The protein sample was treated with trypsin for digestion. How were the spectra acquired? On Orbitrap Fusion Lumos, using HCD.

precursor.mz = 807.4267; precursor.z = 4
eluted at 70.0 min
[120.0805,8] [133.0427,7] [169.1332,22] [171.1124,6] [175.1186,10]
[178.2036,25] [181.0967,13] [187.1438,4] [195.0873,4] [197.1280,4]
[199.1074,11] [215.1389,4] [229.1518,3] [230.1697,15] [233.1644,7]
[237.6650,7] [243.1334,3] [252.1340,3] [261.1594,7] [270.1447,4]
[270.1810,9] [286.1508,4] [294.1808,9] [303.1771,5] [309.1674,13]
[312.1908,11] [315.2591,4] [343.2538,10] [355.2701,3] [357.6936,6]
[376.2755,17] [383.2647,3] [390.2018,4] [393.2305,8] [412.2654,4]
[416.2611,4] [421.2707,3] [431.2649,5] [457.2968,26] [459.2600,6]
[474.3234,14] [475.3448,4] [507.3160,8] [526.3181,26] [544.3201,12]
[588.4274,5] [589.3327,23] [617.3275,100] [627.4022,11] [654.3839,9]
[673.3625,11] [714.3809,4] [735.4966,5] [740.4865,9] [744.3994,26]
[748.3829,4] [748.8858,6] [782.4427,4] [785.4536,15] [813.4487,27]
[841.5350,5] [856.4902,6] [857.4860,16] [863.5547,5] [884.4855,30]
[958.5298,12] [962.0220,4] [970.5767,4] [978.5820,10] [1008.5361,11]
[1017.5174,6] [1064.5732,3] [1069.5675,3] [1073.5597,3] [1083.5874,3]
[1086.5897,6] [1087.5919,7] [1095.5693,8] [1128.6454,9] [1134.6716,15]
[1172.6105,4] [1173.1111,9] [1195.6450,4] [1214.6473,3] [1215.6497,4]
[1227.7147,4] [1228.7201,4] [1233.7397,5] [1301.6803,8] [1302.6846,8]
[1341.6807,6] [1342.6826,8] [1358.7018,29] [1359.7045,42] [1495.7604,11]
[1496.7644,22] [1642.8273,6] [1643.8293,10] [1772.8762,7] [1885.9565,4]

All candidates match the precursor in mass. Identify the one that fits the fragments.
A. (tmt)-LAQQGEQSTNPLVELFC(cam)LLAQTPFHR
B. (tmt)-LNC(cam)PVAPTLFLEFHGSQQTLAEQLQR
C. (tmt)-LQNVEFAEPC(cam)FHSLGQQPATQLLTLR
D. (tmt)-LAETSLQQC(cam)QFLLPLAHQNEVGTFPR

B

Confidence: 0.99
Ions assigned: 617.3275 -> b3; 1359.7045 -> y12 13C; 884.4855 -> b6; 1358.7018 -> y12; 813.4487 -> b5; 457.2968 -> b2; 744.3994 -> y6; 589.3327 -> a3; 169.1332 -> internal PV-CO; 857.4860 -> y7; 785.4536 -> a5; 230.1697 -> intact tag; 181.0967 -> internal PT-H2O; 958.5298 -> y8; 544.3201 -> y4; 673.3625 -> y5; 199.1074 -> internal PT; 1495.7604 -> y13; 312.1908 -> internal PTL; 175.1186 -> y1; 343.2538 -> b1; 1643.8293 -> y14 13C; 294.1808 -> internal PTL-H2O; 120.0805 -> imm. F; 1302.6846 -> y11 13C; 1342.6826 -> y12-NH3 13C; 1301.6803 -> y11; 133.0427 -> imm. C(cam); 233.1644 -> internal LF-CO; 1087.5919 -> y9 13C; 261.1594 -> internal LF; 1086.5897 -> y9; 171.1124 -> internal VA; 856.4902 -> a6; 1642.8273 -> y14; 748.8858 -> y13++ 13C; 459.2600 -> internal PTLF; 1341.6807 -> y12-NH3; 303.1771 -> y2; 315.2591 -> a1; 197.1280 -> internal PV; 1215.6497 -> y10 13C; 187.1438 -> internal TL-CO; 416.2611 -> y3; 714.3809 -> b4; 270.1447 -> internal APT; 390.2018 -> internal FLE; 748.3829 -> y13++; 195.0873 -> internal HG; 286.1508 -> y2-NH3; 215.1389 -> internal TL; 252.1340 -> internal APT-H2O; 1214.6473 -> y10; 243.1334 -> internal LE; 1069.5675 -> y9-NH3; 1064.5732 -> b8-H2O